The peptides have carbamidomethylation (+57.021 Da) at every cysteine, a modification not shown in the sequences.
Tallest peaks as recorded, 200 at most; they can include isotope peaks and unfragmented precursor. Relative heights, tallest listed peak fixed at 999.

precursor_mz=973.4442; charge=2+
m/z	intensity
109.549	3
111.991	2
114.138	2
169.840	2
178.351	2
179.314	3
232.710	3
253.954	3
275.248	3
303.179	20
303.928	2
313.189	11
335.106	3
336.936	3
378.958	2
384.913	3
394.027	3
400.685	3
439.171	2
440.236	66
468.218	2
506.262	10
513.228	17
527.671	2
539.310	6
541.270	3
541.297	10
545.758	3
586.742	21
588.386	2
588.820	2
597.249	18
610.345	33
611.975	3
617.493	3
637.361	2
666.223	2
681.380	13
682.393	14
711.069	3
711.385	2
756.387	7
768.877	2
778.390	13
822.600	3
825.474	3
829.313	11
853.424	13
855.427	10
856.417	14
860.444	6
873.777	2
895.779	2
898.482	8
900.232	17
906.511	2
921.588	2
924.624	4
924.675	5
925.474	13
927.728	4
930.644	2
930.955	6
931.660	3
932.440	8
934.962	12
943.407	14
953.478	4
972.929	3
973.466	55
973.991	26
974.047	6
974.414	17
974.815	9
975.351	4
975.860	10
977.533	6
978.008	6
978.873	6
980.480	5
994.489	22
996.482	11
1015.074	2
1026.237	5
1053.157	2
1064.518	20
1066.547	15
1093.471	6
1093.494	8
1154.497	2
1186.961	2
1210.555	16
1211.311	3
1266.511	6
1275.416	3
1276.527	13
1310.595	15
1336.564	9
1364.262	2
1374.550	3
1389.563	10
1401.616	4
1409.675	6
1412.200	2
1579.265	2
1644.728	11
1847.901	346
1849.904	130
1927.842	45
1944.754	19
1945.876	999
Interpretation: ALQDLENAAS[+79.9663]GDAAVHQR
Posterior probability: 90%
Modifications: phosphorylation on S10 | Molecular formula: C76H125N26O32P | Monoisotopic mass: 1944.8691 Da | Share of listed intensity explained: 52% | Cleavages seen: 10 of 17 | Protein match: Regulation of nuclear pre-mRNA domain-containing protein 1A (RPRD1A, Q96P16) | Protein positions: 169-186 | Organism: Homo sapiens | Residues the ladder does not order: A1-Q3, D4-L5, N7-A8, A9-S10, G11-D12, Q17-R18
Ions assigned:
303.179 y2
313.189 b3
440.236 y3
539.310 y4
541.297 b5
610.345 y5
681.380 y6
778.390 y7-18
853.424 y8
855.427 b8
1064.518 y11-98
1093.471 b10
1276.527 y12
1336.564 b13
1389.563 b14-18
1945.876 prec

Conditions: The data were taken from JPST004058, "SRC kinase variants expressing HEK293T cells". The analysed material came from Homo sapiens. Sample details: strain: HEK293T; material: cell lysate; extract: TiO2 phosphopeptide enrichment. enzyme=trypsin.